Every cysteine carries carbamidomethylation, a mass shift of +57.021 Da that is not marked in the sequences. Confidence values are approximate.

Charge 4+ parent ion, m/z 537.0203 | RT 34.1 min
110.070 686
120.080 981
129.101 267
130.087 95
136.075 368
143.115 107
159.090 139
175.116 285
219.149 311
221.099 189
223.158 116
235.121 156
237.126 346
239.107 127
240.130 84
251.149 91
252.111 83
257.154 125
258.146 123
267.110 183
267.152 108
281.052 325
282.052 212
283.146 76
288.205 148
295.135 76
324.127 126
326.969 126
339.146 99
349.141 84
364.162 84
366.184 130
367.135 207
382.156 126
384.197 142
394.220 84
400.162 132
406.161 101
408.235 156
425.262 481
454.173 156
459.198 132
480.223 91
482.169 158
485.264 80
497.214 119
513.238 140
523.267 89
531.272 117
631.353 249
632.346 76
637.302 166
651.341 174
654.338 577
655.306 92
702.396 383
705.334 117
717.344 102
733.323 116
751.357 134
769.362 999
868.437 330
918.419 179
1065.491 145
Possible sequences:
- VFFVHEGYQGLVDGGDHIR [90%]
Formula: C98H141N27O28
From protein: ATP-dependent 6-phosphofructokinase, muscle type (PFKM, P00511)
Position in protein: 48-66
Species: Oryctolagus cuniculus
Peak annotations: 769.362 y7; 120.080 immonium F; 110.070 immonium H; 654.338 y6; 425.262 y3; 136.075 immonium Y; 868.437 y8; 219.149 a2; 175.116 y1; 367.135 internal-GGDH; 267.110 internal-HE; 637.302 y6-NH3; 408.235 y3-NH3; 288.205 y2; 751.357 y7-H2O; 531.272 internal-FFVH; 523.267 y4-NH3; 394.220 b3

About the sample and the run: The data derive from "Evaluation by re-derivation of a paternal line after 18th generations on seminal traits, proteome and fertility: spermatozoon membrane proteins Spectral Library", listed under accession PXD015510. Sample source (organism): Oryctolagus cuniculus cuniculus. Enzyme: trypsin. Data acquired on TripleTOF 5600.